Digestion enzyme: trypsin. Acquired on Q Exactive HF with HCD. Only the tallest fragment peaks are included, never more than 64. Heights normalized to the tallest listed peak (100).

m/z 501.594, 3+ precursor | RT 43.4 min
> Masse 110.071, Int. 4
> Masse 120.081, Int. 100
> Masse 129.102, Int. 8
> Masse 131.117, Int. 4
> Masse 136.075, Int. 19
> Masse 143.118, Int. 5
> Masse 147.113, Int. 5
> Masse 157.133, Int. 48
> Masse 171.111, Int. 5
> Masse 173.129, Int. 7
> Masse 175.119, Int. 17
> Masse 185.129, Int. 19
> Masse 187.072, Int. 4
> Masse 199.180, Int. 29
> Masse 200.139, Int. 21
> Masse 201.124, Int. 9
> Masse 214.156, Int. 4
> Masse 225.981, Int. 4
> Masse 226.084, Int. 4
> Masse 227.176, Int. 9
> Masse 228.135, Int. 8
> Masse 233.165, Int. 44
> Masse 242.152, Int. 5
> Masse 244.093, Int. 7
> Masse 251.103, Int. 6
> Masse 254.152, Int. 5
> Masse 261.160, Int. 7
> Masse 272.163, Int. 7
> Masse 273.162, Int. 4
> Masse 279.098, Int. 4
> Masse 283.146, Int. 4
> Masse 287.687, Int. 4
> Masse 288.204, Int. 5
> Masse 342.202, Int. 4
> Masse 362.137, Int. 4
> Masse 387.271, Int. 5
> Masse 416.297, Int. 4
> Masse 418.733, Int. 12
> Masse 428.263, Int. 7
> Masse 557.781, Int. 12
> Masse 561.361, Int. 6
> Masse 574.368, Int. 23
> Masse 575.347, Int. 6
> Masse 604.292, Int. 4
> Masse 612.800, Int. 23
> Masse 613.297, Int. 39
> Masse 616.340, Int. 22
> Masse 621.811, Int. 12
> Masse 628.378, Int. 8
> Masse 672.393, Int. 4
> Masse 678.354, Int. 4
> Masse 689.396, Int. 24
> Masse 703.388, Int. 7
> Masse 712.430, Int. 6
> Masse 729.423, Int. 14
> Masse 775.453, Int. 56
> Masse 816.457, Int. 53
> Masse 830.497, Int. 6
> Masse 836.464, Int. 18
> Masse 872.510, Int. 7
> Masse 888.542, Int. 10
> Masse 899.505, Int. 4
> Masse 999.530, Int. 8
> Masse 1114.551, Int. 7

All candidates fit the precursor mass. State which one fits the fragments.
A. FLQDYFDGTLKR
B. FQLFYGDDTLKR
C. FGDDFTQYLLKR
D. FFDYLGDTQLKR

(A)
Tally of matched b and y ions: 13 for A, 5 for B, 3 for C and 3 for D.

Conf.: almost certain
Peak identities: Imm-F = 120.081 | a(2)+ = 233.165 | y(10)-NH3++ = 613.297 | y(6)+ = 689.396 | y(10)-H2O++ = 612.800 | y(5)+ = 574.368 | y(3)-NH3++ = 200.139 | Imm-Y = 136.075 | y(7)+ = 836.464 | y(1)+ = 175.119 | y(7)++ = 418.733 | y(10)++ = 621.811 | y(9)++ = 557.781 | y(8)+ = 999.530 | b(2)+ = 261.160 | y(9)+ = 1114.551 | int(QD) = 244.093 | int(GTL) = 272.163 | int(DY-CO) = 251.103 | int(LQ) = 242.152 | int(GTL-H2O) = 254.152 | y(5)++ = 287.687 | y(11)++ = 678.354 | y(3)+ = 416.297 | int(LQ-CO) = 214.156 | int(DY) = 279.098
Likely also present: ILDVTVTIK (2+), giving y(1)+ = 147.113 | b(2)+ = 227.176 | b(3)+ = 342.202 | y(5)+ = 561.361 | y(7)+ = 775.453 | y(8)+ = 888.542